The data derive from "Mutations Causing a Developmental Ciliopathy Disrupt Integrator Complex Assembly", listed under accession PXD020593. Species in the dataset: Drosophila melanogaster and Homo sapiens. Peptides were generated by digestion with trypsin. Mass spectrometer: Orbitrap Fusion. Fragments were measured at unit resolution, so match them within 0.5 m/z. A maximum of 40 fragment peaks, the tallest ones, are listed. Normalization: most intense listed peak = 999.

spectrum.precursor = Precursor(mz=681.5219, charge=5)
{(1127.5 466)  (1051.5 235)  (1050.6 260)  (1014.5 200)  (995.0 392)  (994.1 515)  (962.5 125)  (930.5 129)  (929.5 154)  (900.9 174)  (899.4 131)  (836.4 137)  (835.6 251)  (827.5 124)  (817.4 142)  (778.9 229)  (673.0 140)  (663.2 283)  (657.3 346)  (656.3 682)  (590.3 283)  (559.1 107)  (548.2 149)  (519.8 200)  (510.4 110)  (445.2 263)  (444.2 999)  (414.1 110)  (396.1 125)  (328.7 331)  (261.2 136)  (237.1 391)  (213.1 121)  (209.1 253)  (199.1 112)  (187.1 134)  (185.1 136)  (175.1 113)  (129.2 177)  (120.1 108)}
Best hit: KLSTLGPHYHQM(ox)FIMGELMEGDSEPDPTAR
Assignment confidence: fair, 80%
Runners-up: KLSTLGPHYHQMFIM(ox)GELMEGDSEPDPTAR [speculative, 10%]
The peaks do not settle the modification site.
Source protein: Integrator complex subunit 5 (omd, Q9VFS6) | Protein positions: 958-987
Ion assignments under the best match: F immonium (120.1), y1 (175.1), y6++ (328.7), y4 (444.2), y4 13C (445.2), y5 (559.1), y6 (656.3), y6 13C (657.3), b17+++ (663.2), b13++ (778.9), b8-NH3 (817.4), b14++ (835.6), b15++ (900.9), b16++ (929.5), b17++ (994.1), b18++ (1050.6)